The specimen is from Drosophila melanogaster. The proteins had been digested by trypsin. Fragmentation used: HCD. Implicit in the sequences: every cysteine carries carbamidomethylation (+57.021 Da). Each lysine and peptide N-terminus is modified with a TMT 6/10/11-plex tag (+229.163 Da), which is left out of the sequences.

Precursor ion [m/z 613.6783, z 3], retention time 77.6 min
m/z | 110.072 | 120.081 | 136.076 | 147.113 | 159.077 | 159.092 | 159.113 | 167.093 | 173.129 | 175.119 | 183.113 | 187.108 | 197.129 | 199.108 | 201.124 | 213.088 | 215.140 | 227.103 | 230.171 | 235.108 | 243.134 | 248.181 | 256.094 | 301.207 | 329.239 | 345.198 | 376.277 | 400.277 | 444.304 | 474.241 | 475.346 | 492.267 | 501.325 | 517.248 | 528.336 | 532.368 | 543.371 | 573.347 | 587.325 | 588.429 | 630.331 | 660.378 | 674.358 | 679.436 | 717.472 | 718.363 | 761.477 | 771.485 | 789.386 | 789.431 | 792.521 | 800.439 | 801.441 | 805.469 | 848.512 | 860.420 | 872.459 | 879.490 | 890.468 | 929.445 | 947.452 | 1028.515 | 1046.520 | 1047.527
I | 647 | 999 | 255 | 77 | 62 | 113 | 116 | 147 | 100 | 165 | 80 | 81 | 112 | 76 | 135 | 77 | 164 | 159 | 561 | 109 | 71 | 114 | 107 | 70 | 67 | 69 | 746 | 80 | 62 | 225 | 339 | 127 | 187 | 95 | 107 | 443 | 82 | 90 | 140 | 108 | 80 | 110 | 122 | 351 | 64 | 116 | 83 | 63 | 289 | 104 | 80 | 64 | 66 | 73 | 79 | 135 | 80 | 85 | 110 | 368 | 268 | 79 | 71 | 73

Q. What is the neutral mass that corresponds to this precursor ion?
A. First m/z − 1.00728, then × 3: 1838.013 Da.

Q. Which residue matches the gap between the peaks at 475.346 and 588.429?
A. Subtraction gives 113.083, which matches the residue mass of leucine or isoleucine (L/I) (113.084).

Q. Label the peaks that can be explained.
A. 376.277: y1 +K, 475.346: y2 +V, 588.429: y3 +L, 717.472: y4 +E, 573.347: b3 +TEL, 660.378: b4 +S, 890.468: b6 +ET, 872.459: b6-H2O, 230.171: intact tag

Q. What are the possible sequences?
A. TELSETMTELVK
Chance of being right: 0.98